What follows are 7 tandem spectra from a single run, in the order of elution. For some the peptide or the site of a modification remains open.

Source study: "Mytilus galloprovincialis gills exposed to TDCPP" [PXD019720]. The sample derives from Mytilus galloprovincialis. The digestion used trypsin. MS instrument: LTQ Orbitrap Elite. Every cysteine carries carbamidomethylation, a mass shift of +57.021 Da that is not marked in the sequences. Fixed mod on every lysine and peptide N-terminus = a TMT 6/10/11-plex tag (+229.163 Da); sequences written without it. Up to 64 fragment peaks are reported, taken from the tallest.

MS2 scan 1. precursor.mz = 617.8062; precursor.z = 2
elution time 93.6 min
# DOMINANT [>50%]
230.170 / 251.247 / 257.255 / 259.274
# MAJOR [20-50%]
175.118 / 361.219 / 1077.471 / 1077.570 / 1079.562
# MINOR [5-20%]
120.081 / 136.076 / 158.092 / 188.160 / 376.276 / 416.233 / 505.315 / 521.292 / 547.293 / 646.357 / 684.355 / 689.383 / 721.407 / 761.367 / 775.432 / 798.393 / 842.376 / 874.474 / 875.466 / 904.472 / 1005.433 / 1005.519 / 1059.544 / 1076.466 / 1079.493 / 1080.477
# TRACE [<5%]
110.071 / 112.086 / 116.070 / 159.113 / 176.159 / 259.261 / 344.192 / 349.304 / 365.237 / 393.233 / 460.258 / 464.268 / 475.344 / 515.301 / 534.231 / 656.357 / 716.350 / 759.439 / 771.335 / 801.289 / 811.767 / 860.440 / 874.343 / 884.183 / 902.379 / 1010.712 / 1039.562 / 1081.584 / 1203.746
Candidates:
1) YAGYNFDR [0.85]
2) none of these [0.15]
Mods: only the fixed ones | Bonds covered: 6 of 7 | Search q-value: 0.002
Matched peaks:
| m/z | ion |
|---|---|
| 112.086 | imm. R-NH3 |
| 120.081 | imm. F |
| 136.076 | imm. Y |
| 158.092 | y_1-NH3 |
| 175.118 | y_1 |
| 230.170 | intact tag |
| 365.237 | a_1 |
| 393.233 | b_1 |
| 464.268 | b_2 |
| 521.292 | b_3 |
| 534.231 | y_4-NH3 |
| 656.357 | a_4 |
| 684.355 | b_4 |
| 771.335 | y_6 |
| 798.393 | b_5 |
| 842.376 | y_7 |

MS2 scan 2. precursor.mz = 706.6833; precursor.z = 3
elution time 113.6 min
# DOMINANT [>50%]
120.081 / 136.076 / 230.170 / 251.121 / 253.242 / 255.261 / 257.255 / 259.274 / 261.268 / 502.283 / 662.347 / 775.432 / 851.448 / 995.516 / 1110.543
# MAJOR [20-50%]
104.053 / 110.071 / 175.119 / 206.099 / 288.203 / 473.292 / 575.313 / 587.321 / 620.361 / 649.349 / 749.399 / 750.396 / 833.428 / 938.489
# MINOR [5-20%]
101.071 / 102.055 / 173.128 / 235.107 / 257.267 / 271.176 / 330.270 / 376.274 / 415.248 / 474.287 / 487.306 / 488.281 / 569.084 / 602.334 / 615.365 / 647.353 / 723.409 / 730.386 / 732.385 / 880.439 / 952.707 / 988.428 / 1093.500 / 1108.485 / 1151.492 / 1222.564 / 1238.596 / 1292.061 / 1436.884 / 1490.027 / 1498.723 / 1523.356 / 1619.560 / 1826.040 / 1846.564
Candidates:
1) ANSFTTVYLDDTDDRR [0.85]
2) none of these [0.15]
Mods: only the fixed ones | Bonds covered: 6 of 15 | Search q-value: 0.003 | From protein: MACPF domain-containing protein (MGAL_10B041098, A0A8B6H884) | Organism: Mytilus galloprovincialis
Matched peaks:
| m/z | ion |
|---|---|
| 120.081 | imm. F |
| 136.076 | imm. Y |
| 175.119 | y_1 |
| 230.170 | intact tag |
| 415.248 | b_2 |
| 474.287 | a_3 |
| 502.283 | b_3 |
| 649.349 | b_4 |
| 732.385 | b_5-H2O |
| 750.396 | b_5 |
| 833.428 | b_6-H2O |
| 851.448 | b_6 |
| 988.428 | y_8-NH3 |
| 1151.492 | y_9-NH3 |

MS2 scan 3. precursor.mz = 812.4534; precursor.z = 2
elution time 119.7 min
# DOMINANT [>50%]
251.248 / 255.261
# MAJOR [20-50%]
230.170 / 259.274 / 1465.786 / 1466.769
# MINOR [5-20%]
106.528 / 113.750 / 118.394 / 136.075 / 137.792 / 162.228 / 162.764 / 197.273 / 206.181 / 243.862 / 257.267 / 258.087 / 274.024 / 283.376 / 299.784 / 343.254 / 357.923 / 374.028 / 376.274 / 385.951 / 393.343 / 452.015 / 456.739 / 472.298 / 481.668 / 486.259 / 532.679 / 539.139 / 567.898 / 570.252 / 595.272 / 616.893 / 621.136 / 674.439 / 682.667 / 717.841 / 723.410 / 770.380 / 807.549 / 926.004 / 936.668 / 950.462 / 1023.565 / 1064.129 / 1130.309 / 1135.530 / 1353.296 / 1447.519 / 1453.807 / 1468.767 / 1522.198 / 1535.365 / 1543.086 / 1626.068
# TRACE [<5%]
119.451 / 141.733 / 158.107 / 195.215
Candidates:
1) LEEGYENALK [0.80]
2) none of these [0.20]
Matched peaks:
| m/z | ion |
|---|---|
| 136.075 | imm. Y |
| 230.170 | intact tag |
| 343.254 | b_1 |
| 376.274 | y_1 |
| 472.298 | b_2 |
| 674.439 | y_4 |
| 950.462 | b_6 |
| 1023.565 | y_7 |

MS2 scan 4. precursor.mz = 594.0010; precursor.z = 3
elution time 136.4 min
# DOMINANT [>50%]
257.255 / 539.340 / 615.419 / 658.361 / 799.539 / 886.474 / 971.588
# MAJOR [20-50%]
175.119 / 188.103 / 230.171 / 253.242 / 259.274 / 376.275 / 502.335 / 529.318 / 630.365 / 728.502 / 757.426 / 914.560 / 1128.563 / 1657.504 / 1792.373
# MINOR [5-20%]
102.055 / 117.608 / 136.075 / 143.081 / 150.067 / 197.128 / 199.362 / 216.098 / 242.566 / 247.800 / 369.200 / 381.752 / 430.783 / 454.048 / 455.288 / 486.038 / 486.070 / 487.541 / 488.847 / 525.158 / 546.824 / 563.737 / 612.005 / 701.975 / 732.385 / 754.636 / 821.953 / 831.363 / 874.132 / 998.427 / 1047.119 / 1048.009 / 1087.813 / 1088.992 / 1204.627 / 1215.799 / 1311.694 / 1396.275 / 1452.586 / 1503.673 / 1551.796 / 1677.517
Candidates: no peptide assigned

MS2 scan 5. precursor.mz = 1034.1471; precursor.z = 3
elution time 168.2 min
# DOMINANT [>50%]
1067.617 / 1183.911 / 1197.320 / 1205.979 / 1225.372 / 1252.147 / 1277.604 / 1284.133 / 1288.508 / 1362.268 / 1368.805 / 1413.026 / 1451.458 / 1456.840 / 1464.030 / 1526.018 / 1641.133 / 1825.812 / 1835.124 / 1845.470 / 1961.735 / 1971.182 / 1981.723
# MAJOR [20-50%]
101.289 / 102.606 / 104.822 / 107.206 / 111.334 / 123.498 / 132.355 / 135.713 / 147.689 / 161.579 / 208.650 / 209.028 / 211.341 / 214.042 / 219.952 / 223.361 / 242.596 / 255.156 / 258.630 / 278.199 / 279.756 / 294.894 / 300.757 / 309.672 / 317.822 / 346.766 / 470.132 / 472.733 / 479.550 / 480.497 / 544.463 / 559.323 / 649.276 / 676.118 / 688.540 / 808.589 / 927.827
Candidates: unknown

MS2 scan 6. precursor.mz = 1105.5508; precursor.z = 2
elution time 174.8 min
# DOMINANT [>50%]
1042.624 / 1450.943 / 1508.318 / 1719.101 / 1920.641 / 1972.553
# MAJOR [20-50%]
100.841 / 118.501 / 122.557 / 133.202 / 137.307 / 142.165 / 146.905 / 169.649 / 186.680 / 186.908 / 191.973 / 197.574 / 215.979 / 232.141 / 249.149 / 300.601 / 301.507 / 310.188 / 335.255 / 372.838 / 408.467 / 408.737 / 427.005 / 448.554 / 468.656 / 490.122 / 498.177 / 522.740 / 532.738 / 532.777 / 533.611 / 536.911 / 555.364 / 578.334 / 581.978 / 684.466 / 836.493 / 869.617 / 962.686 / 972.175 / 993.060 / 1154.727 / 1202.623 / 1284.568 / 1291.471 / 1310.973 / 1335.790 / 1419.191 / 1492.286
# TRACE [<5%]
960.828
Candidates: no confident match

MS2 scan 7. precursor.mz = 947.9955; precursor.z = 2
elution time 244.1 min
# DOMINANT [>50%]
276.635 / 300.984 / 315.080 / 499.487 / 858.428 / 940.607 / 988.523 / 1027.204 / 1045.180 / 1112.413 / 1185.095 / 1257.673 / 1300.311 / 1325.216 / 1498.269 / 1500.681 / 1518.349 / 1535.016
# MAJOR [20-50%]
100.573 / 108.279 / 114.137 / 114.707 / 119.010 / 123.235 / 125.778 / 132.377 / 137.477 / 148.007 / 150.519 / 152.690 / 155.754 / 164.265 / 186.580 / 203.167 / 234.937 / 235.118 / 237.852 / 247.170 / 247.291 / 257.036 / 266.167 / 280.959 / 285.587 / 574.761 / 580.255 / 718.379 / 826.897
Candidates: not identified